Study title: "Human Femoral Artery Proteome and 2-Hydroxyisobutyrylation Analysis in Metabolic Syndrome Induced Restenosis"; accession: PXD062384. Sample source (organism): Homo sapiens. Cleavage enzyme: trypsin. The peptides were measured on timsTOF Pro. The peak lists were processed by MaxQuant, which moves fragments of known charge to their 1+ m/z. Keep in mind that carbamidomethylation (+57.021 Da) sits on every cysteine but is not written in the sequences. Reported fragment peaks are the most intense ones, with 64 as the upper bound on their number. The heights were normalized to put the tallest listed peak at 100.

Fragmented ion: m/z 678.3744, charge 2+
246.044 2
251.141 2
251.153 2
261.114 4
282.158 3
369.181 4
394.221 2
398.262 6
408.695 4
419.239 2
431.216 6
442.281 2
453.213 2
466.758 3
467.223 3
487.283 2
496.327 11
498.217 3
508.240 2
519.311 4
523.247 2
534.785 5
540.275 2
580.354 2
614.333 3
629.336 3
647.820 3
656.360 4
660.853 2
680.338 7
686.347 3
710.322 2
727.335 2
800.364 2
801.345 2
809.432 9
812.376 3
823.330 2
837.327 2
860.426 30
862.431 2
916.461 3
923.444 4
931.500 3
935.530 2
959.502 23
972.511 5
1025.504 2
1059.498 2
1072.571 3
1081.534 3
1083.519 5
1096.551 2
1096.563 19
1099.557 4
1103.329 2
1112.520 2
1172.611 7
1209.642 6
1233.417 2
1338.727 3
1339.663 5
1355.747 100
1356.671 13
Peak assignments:
y4 496.327
b9-NH3++ 540.275
b5-NH3 614.333
b7 860.426
a8 931.500
y8 935.530
b8 959.502
b9 1096.551
b10 1209.642
parent 1355.747
Best match: TYRPLNDVHIK
How sure: 0.99
Runners-up: -
Mods: none
Chemical formula: C61H98N18O17
Calculated monoisotopic mass: 1354.7357 Da
Error: -1.1 ppm
Matched intensity: 48%
Bond coverage: 5 of 10
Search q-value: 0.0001
Source protein: Peptidyl-prolyl cis-trans isomerase-like 3 (PPIL3, Q9H2H8)
Species: Homo sapiens
Neutral mass: 1354.734 Da